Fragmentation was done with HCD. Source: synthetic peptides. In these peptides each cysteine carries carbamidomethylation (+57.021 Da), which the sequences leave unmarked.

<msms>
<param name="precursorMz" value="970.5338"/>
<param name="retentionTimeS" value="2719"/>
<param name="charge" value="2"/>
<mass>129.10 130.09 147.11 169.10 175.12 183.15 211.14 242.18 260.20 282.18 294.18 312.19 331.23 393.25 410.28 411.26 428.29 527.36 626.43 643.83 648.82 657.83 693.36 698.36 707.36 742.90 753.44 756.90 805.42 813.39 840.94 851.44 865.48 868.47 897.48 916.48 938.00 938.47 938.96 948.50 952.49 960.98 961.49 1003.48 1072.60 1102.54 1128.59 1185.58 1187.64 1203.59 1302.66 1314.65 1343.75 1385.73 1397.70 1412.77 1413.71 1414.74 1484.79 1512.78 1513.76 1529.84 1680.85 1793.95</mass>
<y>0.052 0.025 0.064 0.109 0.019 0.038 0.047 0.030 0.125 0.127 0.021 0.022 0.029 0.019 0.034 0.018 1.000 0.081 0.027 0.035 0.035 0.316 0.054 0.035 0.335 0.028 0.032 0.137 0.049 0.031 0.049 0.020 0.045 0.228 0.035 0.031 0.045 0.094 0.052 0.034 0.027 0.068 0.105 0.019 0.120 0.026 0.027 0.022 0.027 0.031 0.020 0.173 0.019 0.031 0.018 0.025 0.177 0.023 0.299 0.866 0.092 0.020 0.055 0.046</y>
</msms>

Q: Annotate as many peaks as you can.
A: 147.11 -> y1 | 260.20 -> y2 | 331.23 -> y3 | 428.29 -> y4 | 527.36 -> y5 | 626.43 -> y6 | 1072.60 -> y10 | 1187.64 -> y11 | 1343.75 -> y12 | 1529.84 -> y13 | 865.48 -> y15^2 | 211.14 -> b2 | 312.19 -> b3 | 411.26 -> b4 | 753.44 -> b6 | 868.47 -> b7 | 1128.59 -> b9 | 1314.65 -> b11 | 657.83 -> b11^2 | 1413.71 -> b12 | 707.36 -> b12^2 | 1512.78 -> b13 | 756.90 -> b13^2 | 805.42 -> b14^2 | 1680.85 -> b15 | 840.94 -> b15^2 | 1793.95 -> b16 | 897.48 -> b16^2 | 129.10 -> y1-H2O | 130.09 -> y1-NH3 | 242.18 -> y2-H2O | 410.28 -> y4-H2O | 294.18 -> b3-H2O | 393.25 -> b4-H2O | 851.44 -> b7-NH3 | 948.50 -> b8-NH3 | 648.82 -> b11-H2O^2 | 698.36 -> b12-H2O^2 | 183.15 -> a2 | 1484.79 -> a13 | 169.10 -> PA internal | 282.18 -> PAL internal

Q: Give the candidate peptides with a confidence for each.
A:
  PLTVWRDPYGEVVPALK - confident